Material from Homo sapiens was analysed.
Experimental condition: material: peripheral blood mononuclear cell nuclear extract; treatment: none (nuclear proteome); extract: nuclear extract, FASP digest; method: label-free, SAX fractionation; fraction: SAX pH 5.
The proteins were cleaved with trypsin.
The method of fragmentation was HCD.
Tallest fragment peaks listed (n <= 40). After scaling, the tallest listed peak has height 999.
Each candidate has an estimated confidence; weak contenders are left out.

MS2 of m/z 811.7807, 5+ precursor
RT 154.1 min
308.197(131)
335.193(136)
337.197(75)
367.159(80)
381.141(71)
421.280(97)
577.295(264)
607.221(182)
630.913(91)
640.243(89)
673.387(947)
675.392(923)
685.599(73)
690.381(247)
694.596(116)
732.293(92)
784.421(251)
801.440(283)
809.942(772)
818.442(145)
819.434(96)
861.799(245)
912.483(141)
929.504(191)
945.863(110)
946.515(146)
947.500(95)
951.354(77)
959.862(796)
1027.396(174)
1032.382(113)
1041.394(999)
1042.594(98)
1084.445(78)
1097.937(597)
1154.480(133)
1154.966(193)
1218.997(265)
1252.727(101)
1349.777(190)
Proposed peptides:
1) YC(cam)QTDHHHHGC(cam)C(cam)EPVYILEPGDPPLLQQPLQTSK 90%
PTMs: carbamidomethylation on C2, carbamidomethylation on C11 and carbamidomethylation on C12
Precursor error: +2.7 ppm
Intensity explained: 85%
Bonds covered: 14 of 33
From protein: Zinc finger protein 800 (ZNF800, Q2TB10)
Residues: 7-40
Protein's organism: Homo sapiens
Peak labels: y3 = 335.193, y6 = 673.387, y6²⁺ = 337.197, y7 = 801.440, y8 = 929.504, y9 = 1042.594, y11 = 1252.727, y12 = 1349.777, y12²⁺ = 675.392, y15²⁺ = 809.942, b13²⁺ = 861.799, b14³⁺ = 607.221, b15²⁺ = 959.862, b15³⁺ = 640.243, b16²⁺ = 1041.394, b16³⁺ = 694.596, b17²⁺ = 1097.937, b17³⁺ = 732.293, b18²⁺ = 1154.480, b19²⁺ = 1218.997, y7-NH3 = 784.421, y8-NH3 = 912.483, b15-NH3²⁺ = 951.354, b16-H2O²⁺ = 1032.382, PPL internal = 308.197, PGDP internal = 367.159, PPLL internal = 421.280, PGDPPL internal = 577.295